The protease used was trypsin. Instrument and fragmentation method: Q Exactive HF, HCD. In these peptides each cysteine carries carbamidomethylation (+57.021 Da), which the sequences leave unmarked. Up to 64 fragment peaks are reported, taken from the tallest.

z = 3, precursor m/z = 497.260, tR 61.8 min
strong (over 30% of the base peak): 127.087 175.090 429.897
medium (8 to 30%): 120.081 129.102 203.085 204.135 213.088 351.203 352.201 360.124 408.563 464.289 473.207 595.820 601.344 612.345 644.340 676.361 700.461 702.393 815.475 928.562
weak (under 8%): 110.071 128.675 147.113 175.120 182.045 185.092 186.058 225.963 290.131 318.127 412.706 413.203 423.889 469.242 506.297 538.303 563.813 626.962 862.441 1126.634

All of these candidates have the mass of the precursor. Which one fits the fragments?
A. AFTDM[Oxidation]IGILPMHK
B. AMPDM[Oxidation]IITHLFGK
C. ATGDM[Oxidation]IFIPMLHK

The answer is AMPDM[Oxidation]IITHLFGK, option B. Matching b and y ions: 1 for A, 12 for B and 1 for C.

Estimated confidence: 90%
Fragment annotation:
110.071  Imm-H
120.081  Imm-F
129.102  y1-H2O
147.113  y1
175.090  a2
185.092  internal PD-CO
203.085  b2
204.135  y2
213.088  internal PD
351.203  y3
360.124  internal PDM[Oxidation]
429.897  y11+++
464.289  y4
473.207  internal PDM[Oxidation]I
538.303  y9++
563.813  y10-CH4SO++
595.820  y10++
601.344  y5
612.345  y11-CH4SO++
644.340  y11++
702.393  y6
815.475  y7
928.562  y8
1126.634  y10-CH4SO